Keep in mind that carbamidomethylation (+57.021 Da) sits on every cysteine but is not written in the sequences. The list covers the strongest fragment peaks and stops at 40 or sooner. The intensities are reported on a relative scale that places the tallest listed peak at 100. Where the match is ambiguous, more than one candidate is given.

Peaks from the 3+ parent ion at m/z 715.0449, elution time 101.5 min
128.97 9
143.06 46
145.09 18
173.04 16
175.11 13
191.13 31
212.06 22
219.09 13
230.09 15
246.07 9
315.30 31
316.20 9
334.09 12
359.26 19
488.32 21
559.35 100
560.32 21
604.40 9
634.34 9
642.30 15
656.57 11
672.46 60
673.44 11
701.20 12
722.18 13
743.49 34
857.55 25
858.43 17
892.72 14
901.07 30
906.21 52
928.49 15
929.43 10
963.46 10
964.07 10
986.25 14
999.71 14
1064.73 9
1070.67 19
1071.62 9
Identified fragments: a2 145.09 | b2 173.04 | y1 175.11 | b3-H2O 212.06 | b3 230.09 | y2 246.07 | y3 359.26 | y4 488.32 | y5 559.35 | y5 iso1 560.32 | y13++ 656.57 | y6 672.46 | y6 iso1 673.44 | b14++ or b7 701.20 | y14++ 722.18 | y7 743.49 | y8 857.55 | y8 iso1 858.43 | y17++ 901.07 | y9 928.49 | y9 iso1 929.43 | y19++ 986.25 | y10 999.71 | y11 1070.67 | y11 iso1 1071.62
Top candidate: ATGINDEMKIAAANAIAELAR (very strong)
Chemical formula: C90H155N27O31S | Matched intensity: 66% | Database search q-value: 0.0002 | Observed mass: 2142.113 Da

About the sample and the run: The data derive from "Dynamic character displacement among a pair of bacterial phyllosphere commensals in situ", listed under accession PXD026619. Species listed for the study: Rhizobium sp. Leaf68 and Sphingomonas sp. Leaf257. Enzymatic digestion was performed using trypsin. The mass spectrometer used was Orbitrap Fusion, with HCD as the fragmentation method. Fragment masses are of low resolution, good to about 0.5 m/z.